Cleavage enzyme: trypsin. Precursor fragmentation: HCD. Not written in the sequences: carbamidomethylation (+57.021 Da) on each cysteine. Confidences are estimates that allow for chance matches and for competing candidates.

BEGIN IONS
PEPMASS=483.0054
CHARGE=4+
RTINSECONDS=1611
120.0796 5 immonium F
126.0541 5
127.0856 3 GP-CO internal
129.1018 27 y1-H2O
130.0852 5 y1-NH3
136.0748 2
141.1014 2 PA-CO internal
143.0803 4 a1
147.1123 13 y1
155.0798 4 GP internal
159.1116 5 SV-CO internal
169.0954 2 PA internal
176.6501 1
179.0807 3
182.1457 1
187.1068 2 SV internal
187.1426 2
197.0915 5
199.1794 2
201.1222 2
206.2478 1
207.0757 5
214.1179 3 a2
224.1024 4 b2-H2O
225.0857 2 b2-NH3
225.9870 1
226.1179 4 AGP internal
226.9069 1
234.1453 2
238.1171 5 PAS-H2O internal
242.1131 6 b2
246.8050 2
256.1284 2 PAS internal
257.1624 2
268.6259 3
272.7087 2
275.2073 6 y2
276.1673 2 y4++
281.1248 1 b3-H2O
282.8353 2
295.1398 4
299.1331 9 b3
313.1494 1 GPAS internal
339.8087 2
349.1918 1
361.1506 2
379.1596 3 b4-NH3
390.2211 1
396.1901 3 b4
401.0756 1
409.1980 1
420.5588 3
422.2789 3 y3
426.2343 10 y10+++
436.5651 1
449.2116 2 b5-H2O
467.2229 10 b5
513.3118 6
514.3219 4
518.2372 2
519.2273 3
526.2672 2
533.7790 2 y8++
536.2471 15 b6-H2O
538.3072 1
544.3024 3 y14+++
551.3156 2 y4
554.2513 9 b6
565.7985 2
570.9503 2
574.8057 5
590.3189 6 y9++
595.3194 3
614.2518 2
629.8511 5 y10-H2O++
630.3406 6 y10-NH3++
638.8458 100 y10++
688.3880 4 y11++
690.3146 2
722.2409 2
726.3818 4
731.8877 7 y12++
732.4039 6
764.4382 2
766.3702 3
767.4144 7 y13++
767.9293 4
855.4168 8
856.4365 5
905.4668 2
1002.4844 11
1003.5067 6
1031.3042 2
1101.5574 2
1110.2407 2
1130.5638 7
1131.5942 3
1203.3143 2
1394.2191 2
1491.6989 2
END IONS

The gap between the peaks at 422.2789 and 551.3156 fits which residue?
The gap is 129.0367, which matches glutamate (E), residue mass 129.0426.

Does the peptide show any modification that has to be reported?
Yes. Modification entry: acetylation on the N-terminus.

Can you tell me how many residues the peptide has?
Residue count: 17.

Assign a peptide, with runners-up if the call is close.
(ac)-QAGPASVPLRTEEEFKK, probability 99%

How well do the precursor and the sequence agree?
m/z calculated: 483.0074. Resulting error: -4.1 ppm.

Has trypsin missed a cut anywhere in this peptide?
2 found, after R10 and K16.

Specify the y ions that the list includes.
y1, y2, y3, y4, y8, y9, y10, y11, y12, y13 and y14.